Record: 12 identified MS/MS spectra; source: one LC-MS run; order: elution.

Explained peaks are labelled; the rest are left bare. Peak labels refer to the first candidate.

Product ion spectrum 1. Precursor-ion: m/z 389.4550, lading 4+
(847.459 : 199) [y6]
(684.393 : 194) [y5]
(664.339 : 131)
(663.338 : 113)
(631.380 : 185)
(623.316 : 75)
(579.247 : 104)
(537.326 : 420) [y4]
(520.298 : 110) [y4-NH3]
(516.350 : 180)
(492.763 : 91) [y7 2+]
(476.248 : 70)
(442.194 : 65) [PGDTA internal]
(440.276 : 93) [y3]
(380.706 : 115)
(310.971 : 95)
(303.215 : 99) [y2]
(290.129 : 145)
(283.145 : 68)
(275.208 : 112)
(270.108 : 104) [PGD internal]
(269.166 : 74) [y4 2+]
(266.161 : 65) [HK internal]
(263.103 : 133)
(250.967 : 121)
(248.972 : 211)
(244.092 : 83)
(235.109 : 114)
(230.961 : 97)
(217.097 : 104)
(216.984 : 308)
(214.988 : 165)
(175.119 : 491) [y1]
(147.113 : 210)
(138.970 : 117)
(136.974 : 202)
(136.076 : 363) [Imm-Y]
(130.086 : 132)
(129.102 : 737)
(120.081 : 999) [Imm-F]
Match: KPGDTAHYFPHKR picked at isotope +1
Probability correct: 0.99
Modified residues: none
Protein match: 3-oxo-5-alpha-steroid 4-dehydrogenase 1 (TDE_2697, Q73J79)
Precursor neutral mass: 1553.791 Da (M+1 peak)

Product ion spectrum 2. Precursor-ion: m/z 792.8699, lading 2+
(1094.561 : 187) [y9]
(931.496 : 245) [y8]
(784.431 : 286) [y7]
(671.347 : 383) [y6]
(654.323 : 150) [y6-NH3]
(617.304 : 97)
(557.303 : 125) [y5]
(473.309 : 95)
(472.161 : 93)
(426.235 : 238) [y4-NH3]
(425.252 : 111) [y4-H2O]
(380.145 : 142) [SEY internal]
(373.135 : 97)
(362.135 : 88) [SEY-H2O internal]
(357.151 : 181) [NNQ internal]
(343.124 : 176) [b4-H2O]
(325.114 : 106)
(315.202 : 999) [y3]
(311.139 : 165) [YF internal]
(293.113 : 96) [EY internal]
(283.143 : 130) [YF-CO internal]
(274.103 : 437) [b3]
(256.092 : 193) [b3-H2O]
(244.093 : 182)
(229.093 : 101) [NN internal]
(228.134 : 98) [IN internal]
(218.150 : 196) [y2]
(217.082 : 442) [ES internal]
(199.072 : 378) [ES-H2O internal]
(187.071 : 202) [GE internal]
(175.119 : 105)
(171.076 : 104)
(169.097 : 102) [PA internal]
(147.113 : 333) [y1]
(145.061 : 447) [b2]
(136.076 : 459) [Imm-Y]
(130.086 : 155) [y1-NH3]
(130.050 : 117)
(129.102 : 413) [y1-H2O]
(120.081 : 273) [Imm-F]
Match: SGESEYFINNQPAK picked at isotope +1
Probability correct: 0.99
Modified residues: none
Protein match: Chromosome partition protein Smc (smc, Q73ML2)
Precursor neutral mass: 1583.725 Da (M+1 peak)

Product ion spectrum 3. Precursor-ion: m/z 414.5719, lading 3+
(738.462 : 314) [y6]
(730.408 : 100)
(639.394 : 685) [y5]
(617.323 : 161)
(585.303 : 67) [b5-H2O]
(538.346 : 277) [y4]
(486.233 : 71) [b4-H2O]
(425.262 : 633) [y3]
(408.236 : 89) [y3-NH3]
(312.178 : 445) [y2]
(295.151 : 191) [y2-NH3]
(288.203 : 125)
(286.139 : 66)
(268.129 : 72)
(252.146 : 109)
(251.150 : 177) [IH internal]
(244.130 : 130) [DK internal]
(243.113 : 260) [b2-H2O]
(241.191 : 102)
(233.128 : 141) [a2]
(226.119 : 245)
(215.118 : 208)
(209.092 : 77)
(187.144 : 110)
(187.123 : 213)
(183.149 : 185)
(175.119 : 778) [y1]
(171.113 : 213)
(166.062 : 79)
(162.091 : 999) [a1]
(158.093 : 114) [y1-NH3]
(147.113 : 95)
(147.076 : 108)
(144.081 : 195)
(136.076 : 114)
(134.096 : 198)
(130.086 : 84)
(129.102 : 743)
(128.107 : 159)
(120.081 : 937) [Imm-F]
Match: [Acetyl]-FADKVTIIHR
Probability correct: 0.90
Modified residues: acetylation on the N-terminus
Protein match: Thioredoxin reductase (trxB, Q73PQ4)
Precursor neutral mass: 1240.694 Da

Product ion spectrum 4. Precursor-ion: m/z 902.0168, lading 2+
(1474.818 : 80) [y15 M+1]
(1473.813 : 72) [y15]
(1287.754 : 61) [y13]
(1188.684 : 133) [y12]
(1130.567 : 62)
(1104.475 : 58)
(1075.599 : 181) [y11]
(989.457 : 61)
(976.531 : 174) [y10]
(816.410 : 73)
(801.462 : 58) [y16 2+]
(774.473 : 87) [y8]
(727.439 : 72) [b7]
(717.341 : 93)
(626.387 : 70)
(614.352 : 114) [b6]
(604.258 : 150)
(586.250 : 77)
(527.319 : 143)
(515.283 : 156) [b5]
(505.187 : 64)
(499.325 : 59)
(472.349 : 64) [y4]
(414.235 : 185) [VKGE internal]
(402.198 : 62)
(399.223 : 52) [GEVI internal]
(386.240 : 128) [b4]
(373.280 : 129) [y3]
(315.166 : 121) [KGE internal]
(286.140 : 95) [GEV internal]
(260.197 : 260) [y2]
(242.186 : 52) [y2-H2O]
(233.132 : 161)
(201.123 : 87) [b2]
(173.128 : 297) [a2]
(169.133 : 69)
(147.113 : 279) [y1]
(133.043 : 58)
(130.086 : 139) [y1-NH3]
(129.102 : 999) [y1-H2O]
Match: TVKGEVIVSDSSGAVILK picked at isotope +1
Probability correct: 0.99
Modified residues: none
Protein match: Lipoprotein (TDE_0626, Q73Q18)
Precursor neutral mass: 1802.019 Da (M+1 peak)

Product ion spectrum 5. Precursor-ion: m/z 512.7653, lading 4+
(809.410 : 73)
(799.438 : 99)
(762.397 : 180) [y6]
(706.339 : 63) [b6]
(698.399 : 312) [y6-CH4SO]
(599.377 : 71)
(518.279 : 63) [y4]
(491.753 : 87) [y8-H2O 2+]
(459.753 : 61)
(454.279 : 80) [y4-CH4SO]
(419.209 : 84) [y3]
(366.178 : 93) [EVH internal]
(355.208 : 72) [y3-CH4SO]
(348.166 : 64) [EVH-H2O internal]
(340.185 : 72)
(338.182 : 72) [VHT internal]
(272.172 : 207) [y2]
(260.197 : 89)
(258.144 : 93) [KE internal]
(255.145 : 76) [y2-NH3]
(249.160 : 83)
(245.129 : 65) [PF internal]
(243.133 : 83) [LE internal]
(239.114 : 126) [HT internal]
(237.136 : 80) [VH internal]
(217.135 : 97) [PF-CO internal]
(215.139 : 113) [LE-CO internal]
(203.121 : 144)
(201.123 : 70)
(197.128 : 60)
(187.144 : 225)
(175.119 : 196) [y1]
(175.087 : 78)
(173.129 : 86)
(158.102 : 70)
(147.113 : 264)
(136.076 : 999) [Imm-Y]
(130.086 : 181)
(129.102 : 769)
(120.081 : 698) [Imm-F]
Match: IKEDGYLEVHTPFVM[Oxidation]PR picked at isotope +1
Probability correct: 0.90
Modified residues: oxidation on M15
Protein match: Threonine--tRNA ligase (thrS, Q73NR2)
Precursor neutral mass: 2047.032 Da (M+1 peak)

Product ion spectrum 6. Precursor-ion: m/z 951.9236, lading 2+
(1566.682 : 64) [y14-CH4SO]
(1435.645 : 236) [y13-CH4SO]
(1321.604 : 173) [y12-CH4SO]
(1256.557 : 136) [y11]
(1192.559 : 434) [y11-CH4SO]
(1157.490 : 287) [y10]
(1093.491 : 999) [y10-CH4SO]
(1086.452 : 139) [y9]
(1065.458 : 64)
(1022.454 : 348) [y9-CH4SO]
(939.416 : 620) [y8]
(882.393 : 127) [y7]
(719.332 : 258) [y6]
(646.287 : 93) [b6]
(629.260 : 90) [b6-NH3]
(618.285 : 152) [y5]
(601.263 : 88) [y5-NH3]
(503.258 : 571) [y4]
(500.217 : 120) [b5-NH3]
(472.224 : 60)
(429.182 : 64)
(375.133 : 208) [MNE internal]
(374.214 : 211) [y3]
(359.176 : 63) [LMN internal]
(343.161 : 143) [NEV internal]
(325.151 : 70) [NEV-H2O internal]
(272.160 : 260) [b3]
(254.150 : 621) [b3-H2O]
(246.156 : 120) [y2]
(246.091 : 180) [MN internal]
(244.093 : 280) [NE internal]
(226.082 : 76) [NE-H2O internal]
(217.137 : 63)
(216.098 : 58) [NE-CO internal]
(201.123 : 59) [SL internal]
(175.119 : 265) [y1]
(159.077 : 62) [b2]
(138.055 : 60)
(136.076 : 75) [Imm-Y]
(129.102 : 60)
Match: ASLMNEVAM[Oxidation]GYTDEQAR picked at isotope +1
Probability correct: 0.99
Modified residues: oxidation on M9
Protein match: Glutamate synthase (NADPH), homotetrameric (gltA, Q73QN6)
Precursor neutral mass: 1901.833 Da (M+1 peak)

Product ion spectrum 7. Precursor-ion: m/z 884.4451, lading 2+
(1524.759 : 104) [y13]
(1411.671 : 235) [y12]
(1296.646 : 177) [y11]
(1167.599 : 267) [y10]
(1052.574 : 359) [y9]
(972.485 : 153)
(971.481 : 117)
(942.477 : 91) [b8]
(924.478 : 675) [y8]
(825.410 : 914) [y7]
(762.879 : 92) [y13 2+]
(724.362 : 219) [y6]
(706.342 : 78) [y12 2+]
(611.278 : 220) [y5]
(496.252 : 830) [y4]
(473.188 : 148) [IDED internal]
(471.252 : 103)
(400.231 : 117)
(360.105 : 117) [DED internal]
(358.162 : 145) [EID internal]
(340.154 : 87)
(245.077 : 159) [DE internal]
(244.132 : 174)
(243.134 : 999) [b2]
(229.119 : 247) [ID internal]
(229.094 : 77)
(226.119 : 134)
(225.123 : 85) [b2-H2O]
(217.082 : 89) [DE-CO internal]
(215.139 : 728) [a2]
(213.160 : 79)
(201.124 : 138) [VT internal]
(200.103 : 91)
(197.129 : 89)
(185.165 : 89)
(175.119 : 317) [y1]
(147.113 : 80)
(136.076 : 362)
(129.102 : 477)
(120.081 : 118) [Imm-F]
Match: LEIDEDKVTLDSSFR picked at isotope +1
Probability correct: 0.99
Modified residues: none
Protein match: Acyl carrier protein (acpP, Q73NX6)
Precursor neutral mass: 1766.876 Da (M+1 peak)

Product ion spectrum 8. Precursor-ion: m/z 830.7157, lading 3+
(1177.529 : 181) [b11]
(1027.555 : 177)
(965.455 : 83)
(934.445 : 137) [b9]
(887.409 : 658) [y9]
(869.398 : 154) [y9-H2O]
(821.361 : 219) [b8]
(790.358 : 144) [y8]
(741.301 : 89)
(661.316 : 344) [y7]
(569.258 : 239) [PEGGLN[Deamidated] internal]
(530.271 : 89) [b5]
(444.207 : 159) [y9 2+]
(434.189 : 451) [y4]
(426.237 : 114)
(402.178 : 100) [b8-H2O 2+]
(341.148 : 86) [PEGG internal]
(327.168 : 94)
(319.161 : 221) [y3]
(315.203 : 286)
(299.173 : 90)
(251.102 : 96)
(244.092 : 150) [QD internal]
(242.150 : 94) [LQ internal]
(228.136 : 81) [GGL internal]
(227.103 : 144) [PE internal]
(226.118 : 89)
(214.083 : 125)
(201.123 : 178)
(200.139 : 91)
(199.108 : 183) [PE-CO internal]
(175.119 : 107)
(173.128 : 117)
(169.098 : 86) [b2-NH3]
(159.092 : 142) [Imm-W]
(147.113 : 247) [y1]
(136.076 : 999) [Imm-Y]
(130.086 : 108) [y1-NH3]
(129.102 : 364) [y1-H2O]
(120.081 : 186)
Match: KGSWAGSM[Oxidation]LQDYYVPEGGLN[Deamidated]GDK picked at isotope +1
Probability correct: 0.85
Alternatives: another sequence or form (confidence 0.15)
Modified residues: oxidation on M8 and deamidation on N20
Protein match: Protease complex-associated polypeptide (prcA, F7ITJ4)
Precursor neutral mass: 2489.125 Da (M+1 peak)

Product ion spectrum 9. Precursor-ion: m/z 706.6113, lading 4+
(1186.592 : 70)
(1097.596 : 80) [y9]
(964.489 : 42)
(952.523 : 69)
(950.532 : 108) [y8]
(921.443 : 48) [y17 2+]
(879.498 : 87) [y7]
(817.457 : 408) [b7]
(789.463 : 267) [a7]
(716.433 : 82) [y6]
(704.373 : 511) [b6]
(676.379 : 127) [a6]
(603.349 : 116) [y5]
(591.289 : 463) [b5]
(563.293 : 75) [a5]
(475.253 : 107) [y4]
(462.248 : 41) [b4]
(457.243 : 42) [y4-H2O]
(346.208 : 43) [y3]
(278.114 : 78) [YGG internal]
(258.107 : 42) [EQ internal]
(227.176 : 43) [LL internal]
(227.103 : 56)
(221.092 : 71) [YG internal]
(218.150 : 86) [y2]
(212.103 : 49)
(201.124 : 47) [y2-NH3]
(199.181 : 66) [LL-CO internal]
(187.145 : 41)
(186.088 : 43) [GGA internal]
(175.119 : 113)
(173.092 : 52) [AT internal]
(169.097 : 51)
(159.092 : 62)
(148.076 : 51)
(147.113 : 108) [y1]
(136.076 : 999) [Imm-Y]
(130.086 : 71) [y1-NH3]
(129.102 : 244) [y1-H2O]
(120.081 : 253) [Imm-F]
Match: RASFELLYGGATSNEQFAYLKEQAK picked at isotope +2
Probability correct: 0.98
Modified residues: none
Protein match: Oligopeptide/dipeptide ABC transporter, periplasmic peptide-binding protein, putative (TDE_0985, Q73P15)
Precursor neutral mass: 2822.416 Da (M+2 peak)

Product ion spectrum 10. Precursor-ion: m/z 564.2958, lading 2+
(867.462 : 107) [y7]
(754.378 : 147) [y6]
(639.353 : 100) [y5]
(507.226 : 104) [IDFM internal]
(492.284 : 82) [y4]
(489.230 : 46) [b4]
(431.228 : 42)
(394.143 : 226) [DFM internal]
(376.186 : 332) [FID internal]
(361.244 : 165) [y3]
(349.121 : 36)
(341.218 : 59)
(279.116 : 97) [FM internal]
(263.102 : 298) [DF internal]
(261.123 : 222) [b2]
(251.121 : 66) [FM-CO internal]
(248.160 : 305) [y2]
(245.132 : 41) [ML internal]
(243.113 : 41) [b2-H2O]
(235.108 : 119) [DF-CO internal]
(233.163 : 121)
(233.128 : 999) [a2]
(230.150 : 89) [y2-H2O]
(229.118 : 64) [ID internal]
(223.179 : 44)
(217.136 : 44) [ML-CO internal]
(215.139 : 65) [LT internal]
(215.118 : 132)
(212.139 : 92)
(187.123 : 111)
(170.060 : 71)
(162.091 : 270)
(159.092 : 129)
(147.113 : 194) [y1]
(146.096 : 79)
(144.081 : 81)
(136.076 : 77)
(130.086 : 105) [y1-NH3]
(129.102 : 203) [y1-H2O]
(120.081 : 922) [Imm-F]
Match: [Acetyl]-AFIDFMLTK
Probability correct: 0.85
Alternatives: another sequence or form (confidence 0.15)
Modified residues: acetylation on the N-terminus
Protein match: ABC transporter, periplasmic substrate-binding protein (TDE_0386, Q73QQ7)
Precursor neutral mass: 1126.577 Da

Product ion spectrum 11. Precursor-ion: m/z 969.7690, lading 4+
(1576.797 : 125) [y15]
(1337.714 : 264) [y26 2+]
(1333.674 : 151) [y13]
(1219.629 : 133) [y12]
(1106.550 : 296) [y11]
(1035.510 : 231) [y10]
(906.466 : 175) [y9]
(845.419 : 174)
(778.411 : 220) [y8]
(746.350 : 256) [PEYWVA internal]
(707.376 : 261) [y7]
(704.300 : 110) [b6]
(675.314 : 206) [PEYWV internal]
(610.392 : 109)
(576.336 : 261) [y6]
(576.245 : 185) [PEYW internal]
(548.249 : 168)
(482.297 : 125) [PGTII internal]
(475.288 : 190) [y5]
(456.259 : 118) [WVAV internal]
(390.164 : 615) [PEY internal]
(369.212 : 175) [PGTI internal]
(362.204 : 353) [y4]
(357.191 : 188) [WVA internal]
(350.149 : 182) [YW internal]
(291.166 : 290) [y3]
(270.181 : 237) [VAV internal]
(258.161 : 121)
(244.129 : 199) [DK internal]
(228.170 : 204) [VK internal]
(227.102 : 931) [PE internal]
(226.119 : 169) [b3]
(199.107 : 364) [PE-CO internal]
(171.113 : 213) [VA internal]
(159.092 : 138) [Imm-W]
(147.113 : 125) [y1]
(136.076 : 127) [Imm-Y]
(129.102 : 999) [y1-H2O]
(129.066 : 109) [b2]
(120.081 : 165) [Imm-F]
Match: GAPEYWVAVVKPGTIIFELAGVDKNLAEQAMTLAGSK picked at isotope +2
Probability correct: 0.90
Modified residues: none
Protein match: Large ribosomal subunit protein uL16 (rplP, Q73PM5)
Precursor neutral mass: 3875.047 Da (M+2 peak)

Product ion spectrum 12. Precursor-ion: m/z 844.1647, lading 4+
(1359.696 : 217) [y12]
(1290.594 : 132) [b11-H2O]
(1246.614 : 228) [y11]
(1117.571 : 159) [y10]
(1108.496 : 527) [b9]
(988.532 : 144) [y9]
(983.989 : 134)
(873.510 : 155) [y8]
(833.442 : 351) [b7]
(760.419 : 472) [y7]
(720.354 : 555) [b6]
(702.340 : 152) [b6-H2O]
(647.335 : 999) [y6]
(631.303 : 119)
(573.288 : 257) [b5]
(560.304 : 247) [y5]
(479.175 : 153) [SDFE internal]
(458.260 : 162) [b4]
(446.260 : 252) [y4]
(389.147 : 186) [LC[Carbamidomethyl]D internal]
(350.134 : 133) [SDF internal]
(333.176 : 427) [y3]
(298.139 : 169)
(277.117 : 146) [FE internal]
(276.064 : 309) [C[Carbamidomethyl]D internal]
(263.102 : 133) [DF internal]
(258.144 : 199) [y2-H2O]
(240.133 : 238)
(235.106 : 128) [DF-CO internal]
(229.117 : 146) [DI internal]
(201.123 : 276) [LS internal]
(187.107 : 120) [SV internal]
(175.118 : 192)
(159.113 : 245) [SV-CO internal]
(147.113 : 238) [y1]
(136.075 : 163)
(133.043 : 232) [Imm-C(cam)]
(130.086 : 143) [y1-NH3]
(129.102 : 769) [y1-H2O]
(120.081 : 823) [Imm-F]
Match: KTDIDFLC[Carbamidomethyl]DLSVSDFEKLEEDLISNLGEK picked at isotope +1
Probability correct: 0.99
Modified residues: carbamidomethylation on C8
Protein match: Galactokinase (galK, Q73KK6)
Precursor neutral mass: 3372.630 Da (M+1 peak)

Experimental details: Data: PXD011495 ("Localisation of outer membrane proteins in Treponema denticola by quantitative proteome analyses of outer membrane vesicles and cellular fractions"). Sample organism: Treponema denticola ATCC 35405. Experimental condition: strain: ATCC 35405. Digestion was done with trypsin. Tandem mass spectra were obtained on Q Exactive.